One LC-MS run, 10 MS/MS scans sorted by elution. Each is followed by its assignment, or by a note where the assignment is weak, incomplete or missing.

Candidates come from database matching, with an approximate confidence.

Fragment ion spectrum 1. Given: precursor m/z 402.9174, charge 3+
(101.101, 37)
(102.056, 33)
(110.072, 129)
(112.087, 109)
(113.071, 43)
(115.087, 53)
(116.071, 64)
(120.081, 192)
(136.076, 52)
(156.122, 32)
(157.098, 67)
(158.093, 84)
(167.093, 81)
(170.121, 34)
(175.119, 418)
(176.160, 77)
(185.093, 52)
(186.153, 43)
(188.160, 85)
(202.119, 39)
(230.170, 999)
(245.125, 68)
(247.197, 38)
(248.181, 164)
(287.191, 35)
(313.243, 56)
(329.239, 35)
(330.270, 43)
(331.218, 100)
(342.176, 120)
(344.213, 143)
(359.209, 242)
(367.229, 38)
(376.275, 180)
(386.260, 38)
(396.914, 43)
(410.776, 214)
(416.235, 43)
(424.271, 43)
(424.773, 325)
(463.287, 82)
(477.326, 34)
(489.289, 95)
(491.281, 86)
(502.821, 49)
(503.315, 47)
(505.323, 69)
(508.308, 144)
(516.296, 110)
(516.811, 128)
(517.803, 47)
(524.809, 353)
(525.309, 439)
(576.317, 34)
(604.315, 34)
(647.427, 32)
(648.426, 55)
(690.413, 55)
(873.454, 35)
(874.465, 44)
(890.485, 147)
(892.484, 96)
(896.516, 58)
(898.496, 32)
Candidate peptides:
- (+229.16)-GGFK(+229.16)PSR (prob. 75%)
- anything else (prob. 25%)
Observed mass: 1205.730 Da
Peak labels:
imm R-NH3: 112.087
imm F: 120.081
y1-NH3: 158.093
y1: 175.119
intact tag: 230.170
y2-NH3: 245.125
b1: 287.191
y3-NH3: 342.176
b2: 344.213
precursor-H2O^3: 396.914
b4^2: 424.773
a3: 463.287
b3: 491.281
b6-NH3^2: 508.308
b6^2: 516.811

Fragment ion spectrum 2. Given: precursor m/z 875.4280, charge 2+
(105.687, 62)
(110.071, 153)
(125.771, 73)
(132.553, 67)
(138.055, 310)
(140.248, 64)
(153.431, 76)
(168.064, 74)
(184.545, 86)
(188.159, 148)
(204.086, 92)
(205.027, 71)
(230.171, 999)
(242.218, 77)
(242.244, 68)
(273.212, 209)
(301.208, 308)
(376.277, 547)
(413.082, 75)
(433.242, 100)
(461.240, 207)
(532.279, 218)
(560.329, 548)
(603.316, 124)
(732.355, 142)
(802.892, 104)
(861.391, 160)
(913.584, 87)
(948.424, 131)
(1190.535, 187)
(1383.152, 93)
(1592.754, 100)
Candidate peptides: unidentified
Observed mass: 1748.841 Da

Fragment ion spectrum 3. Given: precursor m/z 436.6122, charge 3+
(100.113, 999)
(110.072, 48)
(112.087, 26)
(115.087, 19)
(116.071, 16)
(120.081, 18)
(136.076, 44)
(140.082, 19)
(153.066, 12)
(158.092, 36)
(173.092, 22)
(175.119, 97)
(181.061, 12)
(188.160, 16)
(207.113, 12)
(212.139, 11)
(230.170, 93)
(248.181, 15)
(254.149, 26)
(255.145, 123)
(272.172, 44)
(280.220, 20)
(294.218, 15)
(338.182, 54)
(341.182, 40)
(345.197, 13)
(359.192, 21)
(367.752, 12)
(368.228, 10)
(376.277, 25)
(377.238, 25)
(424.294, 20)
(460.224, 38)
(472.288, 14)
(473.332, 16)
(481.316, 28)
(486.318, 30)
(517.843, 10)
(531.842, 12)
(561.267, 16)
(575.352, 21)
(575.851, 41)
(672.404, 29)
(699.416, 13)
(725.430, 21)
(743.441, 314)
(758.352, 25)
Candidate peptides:
- (+229.16)-K(+229.16)FLNTAR (prob. 85%)
- anything else (prob. 15%)
Chemical formula: C54[13C]8H104N14[15N]2O14
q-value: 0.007
Observed mass: 1306.815 Da
Order not shown by the fragments: none
Peak labels:
imm R-NH3: 112.087
imm F: 120.081
y1-NH3: 158.092
y1: 175.119
intact tag: 230.170
b1^2: 294.218
b2^2: 367.752
b3^2: 424.294
b4^2: 481.316
b5^2: 531.842

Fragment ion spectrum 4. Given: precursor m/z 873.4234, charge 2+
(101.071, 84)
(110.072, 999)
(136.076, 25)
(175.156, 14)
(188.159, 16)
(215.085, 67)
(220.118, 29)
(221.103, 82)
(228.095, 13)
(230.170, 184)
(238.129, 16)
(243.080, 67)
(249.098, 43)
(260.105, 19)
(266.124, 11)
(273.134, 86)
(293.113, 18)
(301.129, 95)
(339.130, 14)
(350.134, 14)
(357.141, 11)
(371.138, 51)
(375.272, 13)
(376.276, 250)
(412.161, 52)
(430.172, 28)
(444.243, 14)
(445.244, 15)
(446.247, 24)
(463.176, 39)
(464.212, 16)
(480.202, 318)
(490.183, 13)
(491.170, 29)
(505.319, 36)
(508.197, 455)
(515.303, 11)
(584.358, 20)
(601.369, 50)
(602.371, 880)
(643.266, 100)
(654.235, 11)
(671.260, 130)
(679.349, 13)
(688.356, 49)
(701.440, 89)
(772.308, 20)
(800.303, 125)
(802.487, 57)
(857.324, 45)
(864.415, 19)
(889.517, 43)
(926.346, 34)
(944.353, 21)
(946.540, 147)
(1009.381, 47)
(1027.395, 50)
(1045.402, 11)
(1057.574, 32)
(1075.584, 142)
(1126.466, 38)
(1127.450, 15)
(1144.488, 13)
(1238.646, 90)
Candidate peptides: unidentified
Observed mass: 1744.832 Da

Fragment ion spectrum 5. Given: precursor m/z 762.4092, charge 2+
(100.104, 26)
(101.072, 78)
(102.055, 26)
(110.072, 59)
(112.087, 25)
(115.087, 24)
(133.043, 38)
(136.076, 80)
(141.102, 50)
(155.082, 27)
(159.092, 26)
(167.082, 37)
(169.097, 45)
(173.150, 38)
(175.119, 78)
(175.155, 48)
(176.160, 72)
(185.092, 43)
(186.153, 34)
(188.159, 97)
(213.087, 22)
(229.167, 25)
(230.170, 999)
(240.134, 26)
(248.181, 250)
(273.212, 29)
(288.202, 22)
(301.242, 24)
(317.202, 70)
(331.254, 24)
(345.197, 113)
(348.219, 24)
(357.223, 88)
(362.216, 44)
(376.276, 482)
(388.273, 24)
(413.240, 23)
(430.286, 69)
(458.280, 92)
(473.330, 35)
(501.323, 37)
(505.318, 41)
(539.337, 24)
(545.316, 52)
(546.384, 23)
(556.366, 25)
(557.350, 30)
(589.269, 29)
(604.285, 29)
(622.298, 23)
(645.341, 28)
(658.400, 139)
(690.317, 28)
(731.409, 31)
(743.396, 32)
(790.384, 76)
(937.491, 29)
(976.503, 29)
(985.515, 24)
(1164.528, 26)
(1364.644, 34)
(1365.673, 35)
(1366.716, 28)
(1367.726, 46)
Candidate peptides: unknown
Observed mass: 1522.804 Da

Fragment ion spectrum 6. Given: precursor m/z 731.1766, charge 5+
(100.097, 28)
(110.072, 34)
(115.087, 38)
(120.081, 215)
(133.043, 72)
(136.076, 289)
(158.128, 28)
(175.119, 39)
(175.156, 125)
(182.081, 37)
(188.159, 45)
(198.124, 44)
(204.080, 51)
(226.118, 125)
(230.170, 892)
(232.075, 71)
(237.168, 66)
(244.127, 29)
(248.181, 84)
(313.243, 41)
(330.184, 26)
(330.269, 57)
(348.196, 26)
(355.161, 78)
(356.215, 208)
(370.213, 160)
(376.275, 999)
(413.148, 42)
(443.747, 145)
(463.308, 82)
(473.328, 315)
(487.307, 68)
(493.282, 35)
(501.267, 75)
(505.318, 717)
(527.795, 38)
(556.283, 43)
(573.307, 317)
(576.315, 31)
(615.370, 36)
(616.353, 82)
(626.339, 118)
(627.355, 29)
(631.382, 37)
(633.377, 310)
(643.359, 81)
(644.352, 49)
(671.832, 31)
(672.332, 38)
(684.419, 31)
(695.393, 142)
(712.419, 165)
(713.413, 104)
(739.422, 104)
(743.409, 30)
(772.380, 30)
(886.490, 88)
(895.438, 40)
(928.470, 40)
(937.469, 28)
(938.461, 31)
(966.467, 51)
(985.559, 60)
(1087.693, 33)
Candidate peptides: none found
Observed mass: 3650.847 Da

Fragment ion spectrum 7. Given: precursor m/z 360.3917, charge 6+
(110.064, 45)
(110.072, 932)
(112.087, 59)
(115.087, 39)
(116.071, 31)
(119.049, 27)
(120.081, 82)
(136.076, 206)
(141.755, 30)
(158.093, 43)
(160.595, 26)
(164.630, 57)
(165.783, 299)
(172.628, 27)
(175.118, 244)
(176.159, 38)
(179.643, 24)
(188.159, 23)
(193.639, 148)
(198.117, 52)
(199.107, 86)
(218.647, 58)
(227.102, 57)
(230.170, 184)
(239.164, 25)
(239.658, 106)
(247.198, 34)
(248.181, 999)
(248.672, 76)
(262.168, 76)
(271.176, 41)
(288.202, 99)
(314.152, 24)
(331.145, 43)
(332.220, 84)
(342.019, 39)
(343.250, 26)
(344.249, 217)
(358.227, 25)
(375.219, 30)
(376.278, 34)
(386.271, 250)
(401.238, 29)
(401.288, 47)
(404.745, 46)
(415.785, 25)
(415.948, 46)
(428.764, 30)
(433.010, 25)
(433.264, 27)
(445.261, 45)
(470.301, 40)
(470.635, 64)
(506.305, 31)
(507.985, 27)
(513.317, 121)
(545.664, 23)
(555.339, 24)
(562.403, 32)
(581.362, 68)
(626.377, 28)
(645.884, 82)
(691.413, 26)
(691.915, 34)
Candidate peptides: not identified
Observed mass: 2156.307 Da

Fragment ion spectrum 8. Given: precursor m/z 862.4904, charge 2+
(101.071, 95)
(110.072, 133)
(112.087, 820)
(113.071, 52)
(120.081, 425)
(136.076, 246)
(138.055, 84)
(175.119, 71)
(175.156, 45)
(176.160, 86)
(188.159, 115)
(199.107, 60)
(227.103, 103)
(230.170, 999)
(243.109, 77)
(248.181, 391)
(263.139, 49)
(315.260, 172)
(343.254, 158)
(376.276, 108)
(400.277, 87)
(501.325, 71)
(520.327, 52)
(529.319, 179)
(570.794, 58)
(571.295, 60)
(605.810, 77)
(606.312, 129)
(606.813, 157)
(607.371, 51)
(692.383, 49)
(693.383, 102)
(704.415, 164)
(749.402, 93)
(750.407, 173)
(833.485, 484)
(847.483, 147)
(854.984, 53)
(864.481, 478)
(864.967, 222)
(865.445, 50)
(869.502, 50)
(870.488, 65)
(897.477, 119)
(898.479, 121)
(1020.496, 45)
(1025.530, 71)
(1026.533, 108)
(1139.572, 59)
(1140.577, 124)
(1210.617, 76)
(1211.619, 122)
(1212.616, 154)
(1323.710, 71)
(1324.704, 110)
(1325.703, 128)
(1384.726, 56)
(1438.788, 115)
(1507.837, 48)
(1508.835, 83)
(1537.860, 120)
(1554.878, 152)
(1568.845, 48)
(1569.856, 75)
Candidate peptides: unidentified
Observed mass: 1722.966 Da

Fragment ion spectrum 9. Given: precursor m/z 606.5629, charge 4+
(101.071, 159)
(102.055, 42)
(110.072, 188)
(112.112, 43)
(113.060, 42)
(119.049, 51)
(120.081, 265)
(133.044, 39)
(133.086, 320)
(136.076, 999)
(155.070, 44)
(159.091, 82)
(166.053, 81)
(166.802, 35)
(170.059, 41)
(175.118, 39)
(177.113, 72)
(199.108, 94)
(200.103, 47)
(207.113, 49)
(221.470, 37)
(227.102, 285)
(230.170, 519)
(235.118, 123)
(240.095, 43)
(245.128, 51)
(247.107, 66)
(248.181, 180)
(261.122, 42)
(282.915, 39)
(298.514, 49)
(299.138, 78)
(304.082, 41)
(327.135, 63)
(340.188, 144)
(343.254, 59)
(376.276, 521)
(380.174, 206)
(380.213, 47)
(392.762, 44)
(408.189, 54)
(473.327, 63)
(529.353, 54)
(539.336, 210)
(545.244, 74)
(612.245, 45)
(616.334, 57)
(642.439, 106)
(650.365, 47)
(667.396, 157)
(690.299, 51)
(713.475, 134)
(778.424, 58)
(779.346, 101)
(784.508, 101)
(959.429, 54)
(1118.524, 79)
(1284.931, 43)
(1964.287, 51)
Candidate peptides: no peptide assigned
Observed mass: 2422.222 Da

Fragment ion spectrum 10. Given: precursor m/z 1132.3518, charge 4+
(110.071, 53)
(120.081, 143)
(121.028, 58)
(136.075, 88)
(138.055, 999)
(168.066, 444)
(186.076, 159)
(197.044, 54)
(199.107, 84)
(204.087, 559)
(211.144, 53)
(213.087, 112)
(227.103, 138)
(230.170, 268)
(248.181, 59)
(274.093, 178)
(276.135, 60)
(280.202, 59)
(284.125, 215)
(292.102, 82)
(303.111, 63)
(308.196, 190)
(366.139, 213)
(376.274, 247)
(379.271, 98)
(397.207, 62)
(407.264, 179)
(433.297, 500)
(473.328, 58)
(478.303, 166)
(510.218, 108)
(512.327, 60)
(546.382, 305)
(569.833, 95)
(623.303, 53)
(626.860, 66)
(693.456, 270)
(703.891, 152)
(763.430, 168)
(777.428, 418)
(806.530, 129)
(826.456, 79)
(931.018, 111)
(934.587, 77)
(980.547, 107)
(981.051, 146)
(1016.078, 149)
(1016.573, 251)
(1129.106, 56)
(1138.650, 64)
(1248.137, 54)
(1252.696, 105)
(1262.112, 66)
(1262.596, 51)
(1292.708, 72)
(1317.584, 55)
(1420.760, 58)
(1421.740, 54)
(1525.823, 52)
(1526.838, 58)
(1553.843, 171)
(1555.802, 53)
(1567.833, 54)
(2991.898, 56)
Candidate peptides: not identified
Observed mass: 4525.378 Da

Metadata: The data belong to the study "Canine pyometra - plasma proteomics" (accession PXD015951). The material is from Canis lupus familiaris. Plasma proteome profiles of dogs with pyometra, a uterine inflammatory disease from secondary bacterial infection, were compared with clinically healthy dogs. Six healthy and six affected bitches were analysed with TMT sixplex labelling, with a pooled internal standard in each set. Recorded for this sample: material: blood plasma. The protein sample was treated with trypsin for digestion. These spectra were measured on Q Exactive Plus.